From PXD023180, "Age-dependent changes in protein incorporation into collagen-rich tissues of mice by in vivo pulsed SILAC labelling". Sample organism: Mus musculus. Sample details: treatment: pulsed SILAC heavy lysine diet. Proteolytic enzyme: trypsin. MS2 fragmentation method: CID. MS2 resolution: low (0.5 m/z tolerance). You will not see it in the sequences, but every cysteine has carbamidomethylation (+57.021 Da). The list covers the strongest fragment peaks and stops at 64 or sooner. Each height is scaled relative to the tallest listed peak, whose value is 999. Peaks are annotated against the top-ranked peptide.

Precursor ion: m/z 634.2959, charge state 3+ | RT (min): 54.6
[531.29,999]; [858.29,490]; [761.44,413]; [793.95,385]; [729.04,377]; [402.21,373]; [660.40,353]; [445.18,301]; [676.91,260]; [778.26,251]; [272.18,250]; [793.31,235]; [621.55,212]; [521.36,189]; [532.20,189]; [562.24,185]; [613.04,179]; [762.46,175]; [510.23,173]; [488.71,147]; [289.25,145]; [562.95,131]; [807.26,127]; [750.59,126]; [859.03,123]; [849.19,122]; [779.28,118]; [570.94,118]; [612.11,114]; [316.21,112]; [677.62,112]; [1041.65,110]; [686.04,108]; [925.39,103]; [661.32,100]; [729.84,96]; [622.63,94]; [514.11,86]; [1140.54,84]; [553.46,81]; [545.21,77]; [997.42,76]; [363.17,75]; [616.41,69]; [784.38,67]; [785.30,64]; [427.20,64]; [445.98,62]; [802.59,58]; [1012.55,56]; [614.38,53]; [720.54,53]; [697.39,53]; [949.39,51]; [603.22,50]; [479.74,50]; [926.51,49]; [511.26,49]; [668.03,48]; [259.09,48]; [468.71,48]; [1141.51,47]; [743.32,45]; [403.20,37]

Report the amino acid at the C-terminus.
Arginine, R.

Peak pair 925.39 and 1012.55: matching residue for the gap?
A gap of 87.16 fits serine (S), residue mass 87.03.

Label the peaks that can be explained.
y2-NH3 272.18
y2 289.25
b3 316.21
y3 402.21
y3 13C 403.20
b4-H2O 427.20
b4 445.18
y8-H2O++ 479.74
y8++ 488.71
y4 531.29
y4 13C 532.20
y9-H2O++ 553.46
b9++ 570.94
a5 603.22
b10++ 621.55
y5 660.40
y5 13C 661.32
b11-H2O++ 676.91
b11++ 686.04
y11++ 729.04
y6-H2O 743.32
b12++ 750.59
y6 761.44
y6 13C 762.46
b6 778.26
b6 13C 779.28
y12-H2O++ 784.38
y12++ 793.31
b13++ 807.26
y13++ 858.29
b7 925.39
b7 13C 926.51
b8 1012.55
b9 1140.54
b9 13C 1141.51

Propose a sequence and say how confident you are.
* DAEEWFFSKTEELNR [0.99]